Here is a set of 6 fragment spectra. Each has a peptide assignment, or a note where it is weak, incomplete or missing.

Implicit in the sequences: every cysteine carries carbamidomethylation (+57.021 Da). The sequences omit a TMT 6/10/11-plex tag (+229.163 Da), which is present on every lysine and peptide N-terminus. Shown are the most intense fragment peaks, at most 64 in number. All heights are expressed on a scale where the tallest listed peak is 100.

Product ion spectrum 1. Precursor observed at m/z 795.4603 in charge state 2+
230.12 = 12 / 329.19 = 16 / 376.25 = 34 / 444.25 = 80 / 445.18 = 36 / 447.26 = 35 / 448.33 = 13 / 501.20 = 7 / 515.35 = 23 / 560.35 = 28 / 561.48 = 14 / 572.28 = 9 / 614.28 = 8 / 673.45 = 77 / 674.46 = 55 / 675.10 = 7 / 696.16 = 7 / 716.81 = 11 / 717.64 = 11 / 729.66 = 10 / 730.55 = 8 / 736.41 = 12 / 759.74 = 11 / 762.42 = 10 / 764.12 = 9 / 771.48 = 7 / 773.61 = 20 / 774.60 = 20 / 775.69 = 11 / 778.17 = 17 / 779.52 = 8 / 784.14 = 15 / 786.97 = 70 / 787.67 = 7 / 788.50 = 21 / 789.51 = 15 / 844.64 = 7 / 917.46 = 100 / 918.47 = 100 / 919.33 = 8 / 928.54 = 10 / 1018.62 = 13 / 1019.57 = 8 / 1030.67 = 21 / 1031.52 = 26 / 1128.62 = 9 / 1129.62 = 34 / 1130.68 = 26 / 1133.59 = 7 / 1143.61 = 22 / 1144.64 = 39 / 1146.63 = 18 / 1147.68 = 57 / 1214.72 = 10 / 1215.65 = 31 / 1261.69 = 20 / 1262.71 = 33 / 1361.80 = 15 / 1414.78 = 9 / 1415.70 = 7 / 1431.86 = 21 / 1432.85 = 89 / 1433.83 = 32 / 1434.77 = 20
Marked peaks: b1+ = 329.19 | y1+ = 376.25 | b2+ = 444.25 | y2+ = 447.26 | y2+ isotope = 448.33 | y3+ = 560.35 | y3+ isotope = 561.48 | b3+ = 572.28 | y4+ = 673.45 | y5-NH3+ = 771.48 | y5+ = 788.50 | y6+ or b6+ = 917.46 | y7+ = 1018.62 | y7+ isotope = 1019.57 | y8-H2O+ = 1128.62 | y8-NH3+ = 1129.62 | y8-NH3+ isotope = 1130.68 | b8+ = 1143.61 | y8+ = 1146.63 | b9+ = 1214.72 | y9+ = 1261.69
Best hit: VDQTEDILAK (99%)

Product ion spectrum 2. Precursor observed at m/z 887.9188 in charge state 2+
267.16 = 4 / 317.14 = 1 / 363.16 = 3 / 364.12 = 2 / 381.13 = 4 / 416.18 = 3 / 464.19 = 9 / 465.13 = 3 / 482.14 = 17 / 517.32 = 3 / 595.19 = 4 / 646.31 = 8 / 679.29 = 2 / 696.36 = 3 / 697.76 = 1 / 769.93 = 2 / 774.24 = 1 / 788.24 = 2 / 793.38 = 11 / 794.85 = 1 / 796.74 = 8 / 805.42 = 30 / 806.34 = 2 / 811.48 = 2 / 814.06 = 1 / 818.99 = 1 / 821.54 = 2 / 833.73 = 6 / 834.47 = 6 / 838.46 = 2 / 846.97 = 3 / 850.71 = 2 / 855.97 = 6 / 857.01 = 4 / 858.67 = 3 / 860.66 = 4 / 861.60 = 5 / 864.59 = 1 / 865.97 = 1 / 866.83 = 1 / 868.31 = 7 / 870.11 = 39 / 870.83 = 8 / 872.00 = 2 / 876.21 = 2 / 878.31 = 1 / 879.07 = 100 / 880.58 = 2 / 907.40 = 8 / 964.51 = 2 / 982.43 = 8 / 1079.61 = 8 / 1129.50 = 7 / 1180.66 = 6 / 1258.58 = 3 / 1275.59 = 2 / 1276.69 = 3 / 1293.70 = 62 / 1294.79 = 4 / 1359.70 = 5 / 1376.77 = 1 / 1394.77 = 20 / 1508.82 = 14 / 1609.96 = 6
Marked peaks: y2+ = 267.16 | y3-H2O+ = 363.16 | y3+ = 381.13 | b2+ = 416.18 | y4-H2O+ = 464.19 | y4+ = 482.14 | b3+ = 517.32 | y5+ = 595.19 | b4+ = 646.31 | y6+ = 696.36 | b5+ = 793.38 | y8+ = 868.31 | precursor-H2O++ = 879.07 | b6+ = 907.40 | y9+ = 982.43 | b8+ = 1079.61 | y10+ = 1129.50 | b9+ = 1180.66 | y11+ = 1258.58 | b10-NH3+ = 1276.69 | b10+ = 1293.70 | b10+ isotope = 1294.79 | y12+ = 1359.70 | b11-H2O+ = 1376.77 | b11+ = 1394.77 | b12+ = 1508.82 | b13+ = 1609.96
Best hit: SVTEFNGDTITNTM[Oxidation] (99%)

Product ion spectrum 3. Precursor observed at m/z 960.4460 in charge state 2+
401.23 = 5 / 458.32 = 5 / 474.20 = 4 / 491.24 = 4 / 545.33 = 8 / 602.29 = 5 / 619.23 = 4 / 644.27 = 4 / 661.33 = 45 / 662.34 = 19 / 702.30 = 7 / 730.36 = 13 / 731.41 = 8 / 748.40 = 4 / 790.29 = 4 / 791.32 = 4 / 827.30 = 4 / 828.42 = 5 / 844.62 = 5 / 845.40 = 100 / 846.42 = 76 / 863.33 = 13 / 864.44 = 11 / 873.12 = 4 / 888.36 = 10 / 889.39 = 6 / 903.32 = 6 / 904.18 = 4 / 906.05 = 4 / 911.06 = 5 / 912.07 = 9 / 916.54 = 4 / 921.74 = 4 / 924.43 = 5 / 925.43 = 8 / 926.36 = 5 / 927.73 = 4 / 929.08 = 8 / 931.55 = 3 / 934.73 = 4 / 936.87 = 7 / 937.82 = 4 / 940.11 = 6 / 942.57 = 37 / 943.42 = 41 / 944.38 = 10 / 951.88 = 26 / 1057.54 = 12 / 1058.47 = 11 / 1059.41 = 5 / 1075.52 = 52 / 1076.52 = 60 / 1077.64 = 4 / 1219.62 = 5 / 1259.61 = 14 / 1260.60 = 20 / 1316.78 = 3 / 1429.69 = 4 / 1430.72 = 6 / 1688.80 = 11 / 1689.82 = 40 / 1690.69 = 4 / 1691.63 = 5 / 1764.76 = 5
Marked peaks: b3+ = 401.23 | b4+ = 458.32 | y5-NH3+ = 474.20 | y5+ = 491.24 | b5+ = 545.33 | b6+ = 602.29 | y7-NH3+ = 644.27 | y7+ = 661.33 | y7+ isotope = 662.34 | a7+ = 702.30 | b7+ = 730.36 | b7+ isotope = 731.41 | y8+ = 790.29 | b8-H2O+ = 827.30 | b8-NH3+ = 828.42 | b8+ = 845.40 | y9+ = 903.32 | y9+ isotope = 904.18 | b9-NH3+ or y10-NH3+ = 943.42 | y11-H2O+ = 1057.54 | y11+ = 1075.52 | b12+ = 1259.61 | b14+ = 1429.69 | b17+ = 1688.80
Best hit: GGGGSGQDN[Deamidated]GLEGLGSDGR (55%)

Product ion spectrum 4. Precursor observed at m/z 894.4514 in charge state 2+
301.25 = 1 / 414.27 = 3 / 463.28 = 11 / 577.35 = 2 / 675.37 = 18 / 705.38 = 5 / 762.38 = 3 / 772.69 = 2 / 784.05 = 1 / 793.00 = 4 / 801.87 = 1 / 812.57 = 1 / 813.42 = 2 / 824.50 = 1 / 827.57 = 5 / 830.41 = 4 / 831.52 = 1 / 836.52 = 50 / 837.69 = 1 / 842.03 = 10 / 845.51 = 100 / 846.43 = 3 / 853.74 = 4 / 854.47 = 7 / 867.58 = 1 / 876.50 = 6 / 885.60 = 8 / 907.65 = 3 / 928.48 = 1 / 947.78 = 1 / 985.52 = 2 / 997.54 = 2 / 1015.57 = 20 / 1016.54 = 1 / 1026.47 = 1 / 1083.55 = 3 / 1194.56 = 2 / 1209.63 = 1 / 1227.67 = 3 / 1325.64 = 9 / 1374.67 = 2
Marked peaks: b2+ = 414.27 | y2+ = 463.28 | b3+ = 577.35 | y4+ = 675.37 | b4+ = 705.38 | b5+ = 762.38 | b11-H3PO4++ = 793.00 | b11++ = 842.03 | precursor-H3PO4++ = 845.51 | precursor-H2O++ = 885.60 | y8-H3PO4+ = 985.52 | b8-H3PO4+ = 1015.57 | b8-H3PO4+ isotope = 1016.54 | y8+ = 1083.55 | b10-H3PO4+ = 1227.67 | b10+ = 1325.64
Best hit: AIYQGPSS[Phospho]PDKS (70%); or AIYQGPS[Phospho]SPDKS (30%)

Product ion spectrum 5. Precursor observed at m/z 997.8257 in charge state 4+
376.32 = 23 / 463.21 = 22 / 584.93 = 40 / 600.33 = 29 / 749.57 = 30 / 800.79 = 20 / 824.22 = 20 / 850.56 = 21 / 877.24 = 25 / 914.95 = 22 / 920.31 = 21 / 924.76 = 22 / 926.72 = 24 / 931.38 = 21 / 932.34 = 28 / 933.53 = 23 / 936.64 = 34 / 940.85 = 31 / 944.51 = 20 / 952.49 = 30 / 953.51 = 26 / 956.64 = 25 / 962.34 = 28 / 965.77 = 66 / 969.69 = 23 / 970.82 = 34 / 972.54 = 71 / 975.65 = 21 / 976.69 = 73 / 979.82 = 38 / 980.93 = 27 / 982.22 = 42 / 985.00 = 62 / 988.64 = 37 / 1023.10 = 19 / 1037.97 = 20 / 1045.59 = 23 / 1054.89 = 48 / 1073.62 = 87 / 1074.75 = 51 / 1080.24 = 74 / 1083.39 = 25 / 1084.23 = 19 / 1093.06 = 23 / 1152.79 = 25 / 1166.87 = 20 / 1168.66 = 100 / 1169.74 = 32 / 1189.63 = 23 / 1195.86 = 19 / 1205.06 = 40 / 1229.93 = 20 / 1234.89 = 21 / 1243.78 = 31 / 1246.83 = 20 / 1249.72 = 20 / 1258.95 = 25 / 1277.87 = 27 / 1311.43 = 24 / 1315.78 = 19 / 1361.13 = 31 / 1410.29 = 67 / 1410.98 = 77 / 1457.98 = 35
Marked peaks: y1+ = 376.32 | y2+ = 463.21 | y8++ = 584.93 | y3+ = 600.33 | b7+ = 926.72 | y15++ = 940.85 | y23+++ = 972.54 | a8+ or b16-H2O++ = 1045.59 | b16++ = 1054.89 | b8+ = 1073.62 | b8+ isotope = 1074.75 | b17++ = 1083.39 | b9-H2O+ = 1152.79 | y8+ = 1168.66 | y8+ isotope = 1169.74 | b19++ = 1189.63 | b30+++ = 1205.06 | y30+++ = 1229.93 | b20++ = 1246.83 | b10-H2O+ or y9-H2O+ = 1249.72 | b21++ = 1311.43 | b22++ or y21++ = 1361.13 | b23++ = 1410.29 | y23++ = 1457.98
Best hit: ALQLGTLFPPAEALKVGLVDEVVPEDQVHSK with an M+1 precursor (90%)

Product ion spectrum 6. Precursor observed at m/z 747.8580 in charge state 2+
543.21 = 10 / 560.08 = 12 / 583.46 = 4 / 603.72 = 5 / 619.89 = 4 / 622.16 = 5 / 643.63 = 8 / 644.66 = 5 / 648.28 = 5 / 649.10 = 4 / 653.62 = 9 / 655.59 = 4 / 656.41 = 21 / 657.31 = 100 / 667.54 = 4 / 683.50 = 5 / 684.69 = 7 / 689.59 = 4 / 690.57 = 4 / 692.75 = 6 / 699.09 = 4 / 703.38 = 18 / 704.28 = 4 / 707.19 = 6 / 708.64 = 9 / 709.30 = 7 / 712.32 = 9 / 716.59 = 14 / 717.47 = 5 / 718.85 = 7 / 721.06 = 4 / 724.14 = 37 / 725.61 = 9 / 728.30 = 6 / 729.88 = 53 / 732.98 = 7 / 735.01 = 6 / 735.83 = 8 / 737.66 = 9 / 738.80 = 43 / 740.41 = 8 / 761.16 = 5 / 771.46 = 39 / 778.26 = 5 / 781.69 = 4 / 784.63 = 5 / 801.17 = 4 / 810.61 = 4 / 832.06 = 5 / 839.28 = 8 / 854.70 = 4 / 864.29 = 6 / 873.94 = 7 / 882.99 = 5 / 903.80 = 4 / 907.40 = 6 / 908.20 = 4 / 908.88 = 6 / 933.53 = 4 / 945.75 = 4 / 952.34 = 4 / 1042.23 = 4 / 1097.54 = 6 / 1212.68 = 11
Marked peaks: b3+ = 543.21 | b4+ = 656.41 | y6-NH3+ = 707.19 | y6+ = 724.14 | precursor-H2O++ = 738.80 | b5+ = 771.46 | y7+ = 839.28 | y8+ = 952.34 | b8+ = 1097.54 | b9+ = 1212.68
Best hit: ALELDPDNDTY (98%)

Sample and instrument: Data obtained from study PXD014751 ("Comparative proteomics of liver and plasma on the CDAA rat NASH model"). Origin (species): Rattus norvegicus. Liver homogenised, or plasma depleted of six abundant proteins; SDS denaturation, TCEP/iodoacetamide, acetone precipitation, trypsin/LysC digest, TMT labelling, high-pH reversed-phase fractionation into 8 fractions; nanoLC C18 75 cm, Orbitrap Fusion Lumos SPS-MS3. The sample: strain: Han Wistar (RjHan:WI); time: 12 weeks on diet; diet: CDAA and CSAA animals mixed in one TMT plex. Proteins were digested with trypsin. The fragmentation method was CID, and the measurements were made on Orbitrap Fusion Lumos. MS2 resolution: low (0.5 m/z tolerance).